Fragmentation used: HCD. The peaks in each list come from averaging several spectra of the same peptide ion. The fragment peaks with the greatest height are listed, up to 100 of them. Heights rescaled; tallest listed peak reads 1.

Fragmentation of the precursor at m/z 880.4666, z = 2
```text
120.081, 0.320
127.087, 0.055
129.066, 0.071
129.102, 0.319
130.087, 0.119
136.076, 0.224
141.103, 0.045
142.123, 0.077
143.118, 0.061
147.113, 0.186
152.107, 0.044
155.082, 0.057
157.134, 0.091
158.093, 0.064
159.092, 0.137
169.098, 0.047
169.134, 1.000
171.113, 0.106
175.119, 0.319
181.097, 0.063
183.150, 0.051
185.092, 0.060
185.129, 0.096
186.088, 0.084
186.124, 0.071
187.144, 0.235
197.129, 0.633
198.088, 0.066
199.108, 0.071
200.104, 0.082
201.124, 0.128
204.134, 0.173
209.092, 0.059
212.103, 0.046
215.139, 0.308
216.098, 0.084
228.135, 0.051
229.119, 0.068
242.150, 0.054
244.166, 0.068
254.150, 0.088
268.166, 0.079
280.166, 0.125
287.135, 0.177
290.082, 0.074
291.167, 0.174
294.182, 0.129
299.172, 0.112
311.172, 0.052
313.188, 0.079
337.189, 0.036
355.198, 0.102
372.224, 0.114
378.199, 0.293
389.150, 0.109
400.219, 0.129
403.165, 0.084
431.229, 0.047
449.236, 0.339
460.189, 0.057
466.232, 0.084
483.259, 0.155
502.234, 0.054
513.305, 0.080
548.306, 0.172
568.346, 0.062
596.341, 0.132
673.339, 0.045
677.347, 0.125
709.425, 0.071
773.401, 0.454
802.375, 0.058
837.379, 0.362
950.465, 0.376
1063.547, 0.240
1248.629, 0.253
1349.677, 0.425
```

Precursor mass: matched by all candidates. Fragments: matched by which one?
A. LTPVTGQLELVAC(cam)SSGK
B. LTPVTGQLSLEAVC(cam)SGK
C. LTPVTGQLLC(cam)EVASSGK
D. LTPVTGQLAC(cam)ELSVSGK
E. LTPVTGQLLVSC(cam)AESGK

Answer C: LTPVTGQLLC(cam)EVASSGK. Matched b and y ions per candidate: 10 for A, 9 for B, 14 for C, 9 for D and 10 for E.

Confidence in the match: 99%
Identified fragments:
129.10: y1-H2O
130.09: y1-NH3
143.12: internal VA-CO
147.11: y1
158.09: internal GQ-CO
171.11: internal VA
181.10: internal TP-H2O
186.09: internal GQ
186.12: y2-H2O
187.14: a2
197.13: b2-H2O
199.11: internal TP
201.12: internal VT
204.13: y2
215.14: b2
229.12: internal EV
242.15: internal QL
287.14: internal TGQ
290.08: internal C(cam)E
291.17: y3
294.18: b3-H2O
299.17: internal GQL
355.20: internal PVTG
378.20: y4
389.15: internal C(cam)EV
400.22: internal TGQL
403.17: internal LC(cam)E
431.23: y5-H2O
449.24: y5
460.19: internal C(cam)EVA
483.26: internal PVTGQ
502.23: internal LC(cam)EV
548.31: y6
596.34: internal PVTGQL
677.35: y7
773.40: y15++
837.38: y8
950.47: y9
1063.55: y10
1248.63: y12
1349.68: y13